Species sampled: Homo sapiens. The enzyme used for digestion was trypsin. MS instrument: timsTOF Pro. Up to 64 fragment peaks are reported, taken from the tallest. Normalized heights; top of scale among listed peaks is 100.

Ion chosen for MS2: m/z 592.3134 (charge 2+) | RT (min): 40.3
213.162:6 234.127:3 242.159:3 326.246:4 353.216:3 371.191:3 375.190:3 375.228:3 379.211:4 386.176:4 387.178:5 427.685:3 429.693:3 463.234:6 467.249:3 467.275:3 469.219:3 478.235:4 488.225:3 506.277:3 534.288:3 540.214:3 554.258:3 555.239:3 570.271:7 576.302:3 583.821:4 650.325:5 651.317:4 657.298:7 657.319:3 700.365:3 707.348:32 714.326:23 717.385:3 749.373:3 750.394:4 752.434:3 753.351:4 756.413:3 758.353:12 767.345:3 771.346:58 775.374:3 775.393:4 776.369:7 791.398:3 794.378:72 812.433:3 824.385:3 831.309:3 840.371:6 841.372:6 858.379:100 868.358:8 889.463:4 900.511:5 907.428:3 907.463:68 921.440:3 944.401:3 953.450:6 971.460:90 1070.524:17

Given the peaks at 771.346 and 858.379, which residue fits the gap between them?
Observed 87.033, residue mass 87.032, matched to serine (S).

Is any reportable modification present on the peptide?
Yes. To be listed: oxidation on M9.

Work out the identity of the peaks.
469.219 (y3 +M[Oxidation]FR); 570.271 (y4 +T); 657.298 (y5 +S); 714.326 (y6 +G); 771.346 (y7 +G); 386.176 (y7^2+); 858.379 (y8 +S); 429.693 (y8^2+); 971.460 (y9 +L); 1070.524 (y10 +V); 213.162 (b2 +IV); 326.246 (b3 +L); 650.325 (y6-CH4SO); 707.348 (y7-CH4SO); 794.378 (y8-CH4SO); 840.371 (y8-H2O); 907.463 (y9-CH4SO); 953.450 (y9-H2O); 841.372 (y8-H2O isotope)

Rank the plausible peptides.
  IVLSGGSTM[Oxidation]FR (confidence 99%)

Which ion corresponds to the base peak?
m/z 858.379 is due to y8, that is, the last 8 residues (SGGSTMFR), charge 1+.